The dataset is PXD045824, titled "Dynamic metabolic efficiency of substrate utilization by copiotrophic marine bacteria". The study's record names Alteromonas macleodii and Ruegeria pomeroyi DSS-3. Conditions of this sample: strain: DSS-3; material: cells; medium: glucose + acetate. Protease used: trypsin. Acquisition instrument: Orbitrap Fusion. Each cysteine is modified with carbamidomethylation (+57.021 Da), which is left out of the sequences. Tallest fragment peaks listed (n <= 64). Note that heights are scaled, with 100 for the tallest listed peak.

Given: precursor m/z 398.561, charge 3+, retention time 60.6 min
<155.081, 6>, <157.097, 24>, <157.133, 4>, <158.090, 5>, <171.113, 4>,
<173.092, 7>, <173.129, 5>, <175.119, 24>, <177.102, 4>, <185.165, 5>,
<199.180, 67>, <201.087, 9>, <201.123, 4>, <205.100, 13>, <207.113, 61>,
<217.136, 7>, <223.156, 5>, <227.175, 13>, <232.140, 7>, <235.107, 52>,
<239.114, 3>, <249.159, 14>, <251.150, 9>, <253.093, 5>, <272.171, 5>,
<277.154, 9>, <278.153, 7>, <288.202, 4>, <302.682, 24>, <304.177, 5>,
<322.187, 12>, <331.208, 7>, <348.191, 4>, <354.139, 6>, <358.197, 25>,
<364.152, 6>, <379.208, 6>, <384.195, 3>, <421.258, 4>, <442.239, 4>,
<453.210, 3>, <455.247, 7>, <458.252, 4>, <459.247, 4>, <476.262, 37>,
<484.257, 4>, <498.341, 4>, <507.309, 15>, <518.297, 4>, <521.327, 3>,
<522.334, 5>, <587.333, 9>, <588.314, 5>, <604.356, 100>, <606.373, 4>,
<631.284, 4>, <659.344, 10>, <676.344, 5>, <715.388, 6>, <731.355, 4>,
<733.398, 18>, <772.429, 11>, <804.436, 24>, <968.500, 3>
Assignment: LIYAEPGFRK [high, 99%]
Calculated mass: 1192.6604 Da | Intensity explained: 39% | Taxon: Ruegeria pomeroyi | Measured neutral mass: 1192.661 Da
Peak assignments:
199.18	a2
227.18	b2
302.68	y5++
348.19	internal IYA
358.20	y6-H2O++
364.15	internal YAE
458.25	internal PGFR
484.26	y8++
587.33	y5-NH3
604.36	y5
715.39	y6-H2O
733.40	y6
804.44	y7